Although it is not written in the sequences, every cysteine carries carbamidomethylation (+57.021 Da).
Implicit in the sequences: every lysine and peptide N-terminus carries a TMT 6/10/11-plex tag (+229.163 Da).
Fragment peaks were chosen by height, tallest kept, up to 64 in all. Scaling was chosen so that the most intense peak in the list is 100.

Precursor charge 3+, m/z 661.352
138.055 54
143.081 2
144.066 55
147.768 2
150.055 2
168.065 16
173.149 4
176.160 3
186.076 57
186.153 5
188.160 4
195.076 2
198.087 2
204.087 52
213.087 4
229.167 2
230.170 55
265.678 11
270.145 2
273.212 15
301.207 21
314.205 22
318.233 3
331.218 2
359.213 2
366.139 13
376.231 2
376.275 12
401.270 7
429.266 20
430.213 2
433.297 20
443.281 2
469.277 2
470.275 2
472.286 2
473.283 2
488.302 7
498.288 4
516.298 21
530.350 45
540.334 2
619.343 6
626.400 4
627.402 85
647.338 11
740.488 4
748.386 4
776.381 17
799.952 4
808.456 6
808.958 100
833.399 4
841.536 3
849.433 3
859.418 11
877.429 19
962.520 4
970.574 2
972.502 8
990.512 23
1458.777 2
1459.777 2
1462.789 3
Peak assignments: Y0++ 808.958; y4 627.402; oxonium HexNAc-H2O 186.076; tag ion 230.170; oxonium HexNAc fragment 144.066; oxonium HexNAc fragment 138.055; oxonium HexNAc 204.087; y3 530.350; b7 990.512; y4++ 314.205; b1 301.207; b3 516.298; b2 429.266; y2 433.297; b6 877.429; b5 776.381; oxonium HexNAc-2H2O 168.065; a1 273.212; oxonium HexHexNAc 366.139; y1 376.275; b4 647.338; y3++ 265.678; b6-H2O 859.418; b7-H2O 972.502; a3 488.302; a2 401.270; a4 619.343; a5 748.386; a7 962.520; b3-H2O 498.288; y5 740.488; a6 849.433; y6 841.536; y7 970.574
Rank 1: AQSMETLPPGK and O-linked sugar of composition HexNAc1Hex1 (+365.132 Da), position not fixed by the fragments - 0.90
Measured neutral mass: 1981.034 Da

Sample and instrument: Organism: Homo sapiens. The study asks which biological pathways depend on each of the three main O-glycan initiating enzymes (GalNAc-T1, T2, T3) in keratinocytes. Isogenic HaCaT knockout lines were compared with wild type using transcriptomics, phosphoproteomics and differential O-glycoproteomics. These runs are high pH fractions of one TMT10plex-labelled mix of wild type and knockout clones, enriched for O-glycopeptides by Jacalin lectin. Digested with trypsin.